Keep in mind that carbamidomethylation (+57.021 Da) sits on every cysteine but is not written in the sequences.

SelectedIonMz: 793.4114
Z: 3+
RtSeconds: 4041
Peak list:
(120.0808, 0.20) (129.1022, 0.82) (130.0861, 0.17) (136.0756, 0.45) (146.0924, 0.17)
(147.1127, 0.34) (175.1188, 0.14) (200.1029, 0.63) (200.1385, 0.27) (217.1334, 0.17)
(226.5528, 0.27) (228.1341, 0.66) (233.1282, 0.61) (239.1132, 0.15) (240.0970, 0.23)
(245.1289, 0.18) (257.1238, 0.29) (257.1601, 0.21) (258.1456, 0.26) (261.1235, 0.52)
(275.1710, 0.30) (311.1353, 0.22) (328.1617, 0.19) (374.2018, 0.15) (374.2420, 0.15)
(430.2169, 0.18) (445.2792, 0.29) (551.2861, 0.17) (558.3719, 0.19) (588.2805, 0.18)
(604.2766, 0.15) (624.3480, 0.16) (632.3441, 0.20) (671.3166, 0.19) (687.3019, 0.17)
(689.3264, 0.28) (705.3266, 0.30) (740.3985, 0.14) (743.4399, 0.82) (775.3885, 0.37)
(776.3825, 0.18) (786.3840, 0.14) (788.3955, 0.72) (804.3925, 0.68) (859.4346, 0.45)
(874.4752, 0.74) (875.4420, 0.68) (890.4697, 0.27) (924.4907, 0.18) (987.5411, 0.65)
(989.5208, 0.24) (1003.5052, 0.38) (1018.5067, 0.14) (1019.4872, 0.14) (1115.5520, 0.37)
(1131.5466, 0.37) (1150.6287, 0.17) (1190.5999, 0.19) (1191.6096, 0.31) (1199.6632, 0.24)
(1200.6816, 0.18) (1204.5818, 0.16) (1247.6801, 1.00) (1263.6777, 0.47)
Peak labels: y1 +K 147.1127; y2 +Q 275.1710; y3 +V 374.2420; y4 +A 445.2792; y5 +L 558.3719; y7 +GQ 743.4399; y8 +M 874.4752; y10 +YL 1150.6287; y11 +P 1247.6801; y11^2 624.3480; b6 604.2766; b7 +T 705.3266; b8 +V 804.3925; b9 +A 875.4420; b10 +Q 1003.5052; b11 +Q 1131.5466; y1-H2O 129.1022; y1-NH3 130.0861; y2-H2O 257.1601; y2-NH3 258.1456; b7-H2O 687.3019; b8-CH4SO 740.3985; b8-H2O 786.3840; AQQ internal 328.1617; Y immonium 136.0756
First choice: KGEM[Oxidation]AATVAQQPYLMGQLAVQK
Match confidence: 99%
Modified residues: oxidation on M4 | Formula: C103H172N28O32S2 | Precursor mass error: -0.4 ppm | Explained intensity: 45% | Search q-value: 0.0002 | Protein: Monosaccharide ABC transporter substrate-binding protein, CUT2 family (Ferpe_0154, H9U9W4) | Position in protein: 246-267 | Taxon: Fervidobacterium pennivorans

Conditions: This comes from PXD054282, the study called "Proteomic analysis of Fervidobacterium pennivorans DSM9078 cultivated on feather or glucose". The analysed material came from Fervidobacterium pennivorans DSM 9078. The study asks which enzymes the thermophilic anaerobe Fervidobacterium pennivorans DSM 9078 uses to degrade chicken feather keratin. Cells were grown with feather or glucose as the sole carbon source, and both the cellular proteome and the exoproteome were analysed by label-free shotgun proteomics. Sample conditions: strain: DSM 9078; genome: CP003260. The protease here was trypsin. Mass spectrometer: Orbitrap Exploris 480.